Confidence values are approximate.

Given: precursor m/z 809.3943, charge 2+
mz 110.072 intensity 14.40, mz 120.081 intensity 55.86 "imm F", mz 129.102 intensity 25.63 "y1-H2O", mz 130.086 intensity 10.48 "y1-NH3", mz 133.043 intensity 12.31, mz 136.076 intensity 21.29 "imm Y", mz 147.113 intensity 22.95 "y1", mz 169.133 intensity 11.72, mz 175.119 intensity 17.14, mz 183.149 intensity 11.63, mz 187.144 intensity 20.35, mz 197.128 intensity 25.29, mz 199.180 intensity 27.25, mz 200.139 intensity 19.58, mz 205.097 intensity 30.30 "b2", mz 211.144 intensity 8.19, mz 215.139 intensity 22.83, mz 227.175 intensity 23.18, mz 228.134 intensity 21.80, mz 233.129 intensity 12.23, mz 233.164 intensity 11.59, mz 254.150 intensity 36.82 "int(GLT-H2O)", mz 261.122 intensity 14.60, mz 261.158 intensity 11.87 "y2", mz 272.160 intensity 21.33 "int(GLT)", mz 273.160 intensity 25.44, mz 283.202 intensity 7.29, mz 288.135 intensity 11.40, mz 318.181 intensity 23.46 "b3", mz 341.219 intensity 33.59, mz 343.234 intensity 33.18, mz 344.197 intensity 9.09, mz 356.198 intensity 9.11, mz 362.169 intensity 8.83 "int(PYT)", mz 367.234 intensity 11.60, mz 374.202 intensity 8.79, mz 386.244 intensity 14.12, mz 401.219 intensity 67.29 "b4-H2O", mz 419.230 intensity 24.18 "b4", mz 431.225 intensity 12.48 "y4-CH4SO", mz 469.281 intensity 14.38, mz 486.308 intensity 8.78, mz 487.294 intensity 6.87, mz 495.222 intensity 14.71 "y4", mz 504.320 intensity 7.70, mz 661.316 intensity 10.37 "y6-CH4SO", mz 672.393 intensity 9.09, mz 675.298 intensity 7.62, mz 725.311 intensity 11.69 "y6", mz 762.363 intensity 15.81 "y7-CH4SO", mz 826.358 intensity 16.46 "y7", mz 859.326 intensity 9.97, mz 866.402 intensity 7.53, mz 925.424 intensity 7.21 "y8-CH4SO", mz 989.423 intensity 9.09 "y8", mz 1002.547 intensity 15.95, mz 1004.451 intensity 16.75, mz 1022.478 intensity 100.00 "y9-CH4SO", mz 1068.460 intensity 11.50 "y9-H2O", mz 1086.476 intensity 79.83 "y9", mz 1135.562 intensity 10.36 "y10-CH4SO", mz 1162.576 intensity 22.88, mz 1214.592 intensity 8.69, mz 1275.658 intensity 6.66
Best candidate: FGLTLPYTTEM[Oxidation]SNK (very high)
Mods: oxidation on M11
Elemental formula: C72H112N16O24S
Calculated mass: 1616.7756 Da
Precursor error: -1.0 ppm
Intensity explained: 53%
Order not fixed by the main ion series: F1-G2, T9-E10, M11-S12

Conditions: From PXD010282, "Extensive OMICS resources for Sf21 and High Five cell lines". Species in the dataset: Spodoptera frugiperda and Trichoplusia ni. Conditions of this sample: strain: Sf21; material: cells; extract: tryptic peptides, high pH reversed-phase prefractionated; method: MaxQuant Andromeda peak list, HCD FTMS. Digest: trypsin. Processing: isotope clusters collapsed and converted to charge 1; other peaks left as measured.